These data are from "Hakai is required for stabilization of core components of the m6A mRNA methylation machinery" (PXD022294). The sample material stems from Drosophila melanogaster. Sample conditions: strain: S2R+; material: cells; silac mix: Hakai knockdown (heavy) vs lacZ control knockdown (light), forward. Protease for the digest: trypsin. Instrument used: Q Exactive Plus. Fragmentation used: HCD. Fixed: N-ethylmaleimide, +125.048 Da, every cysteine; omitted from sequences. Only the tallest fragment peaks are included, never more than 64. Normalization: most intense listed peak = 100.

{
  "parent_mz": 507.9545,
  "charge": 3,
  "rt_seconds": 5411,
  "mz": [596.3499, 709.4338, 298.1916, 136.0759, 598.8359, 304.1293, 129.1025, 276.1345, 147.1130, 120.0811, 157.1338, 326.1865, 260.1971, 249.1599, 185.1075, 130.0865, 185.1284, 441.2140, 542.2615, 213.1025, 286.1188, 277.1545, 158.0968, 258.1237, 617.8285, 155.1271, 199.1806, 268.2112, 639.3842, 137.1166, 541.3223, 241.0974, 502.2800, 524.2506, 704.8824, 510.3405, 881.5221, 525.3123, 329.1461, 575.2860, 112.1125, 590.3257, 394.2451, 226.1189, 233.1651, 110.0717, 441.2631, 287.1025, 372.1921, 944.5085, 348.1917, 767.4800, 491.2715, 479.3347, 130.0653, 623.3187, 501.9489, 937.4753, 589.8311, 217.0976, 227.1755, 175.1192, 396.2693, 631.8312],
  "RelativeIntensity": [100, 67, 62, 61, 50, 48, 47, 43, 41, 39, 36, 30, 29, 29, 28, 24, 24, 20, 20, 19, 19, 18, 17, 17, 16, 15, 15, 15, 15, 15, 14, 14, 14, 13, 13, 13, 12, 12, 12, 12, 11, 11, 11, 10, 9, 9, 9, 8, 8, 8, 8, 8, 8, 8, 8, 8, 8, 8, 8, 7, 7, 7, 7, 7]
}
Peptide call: (+26.02)-IWDTVNKEHLLK - moderate, 65%
Neutral mass: 1520.842 Da
Labelled peaks: 147.1130 [y1], 260.1971 [y2], 510.3405 [y4], 639.3842 [y5], 767.4800 [y6], 881.5221 [y7], 441.2631 [y7^2], 541.3223 [y9^2], 598.8359 [y10^2], 326.1865 [b2], 441.2140 [b3], 542.2615 [b4], 575.2860 [b9^2], 631.8312 [b10^2], 129.1025 [y1-18], 130.0865 [y1-17], 589.8311 [y10-18^2], 590.3257 [y10-17^2], 524.2506 [b4-18], 623.3187 [b5-18], 112.1125 [a1], 298.1916 [a2], 501.9489 [p-18^3], 502.2800 [p-17^3], 110.0717 [imm. H]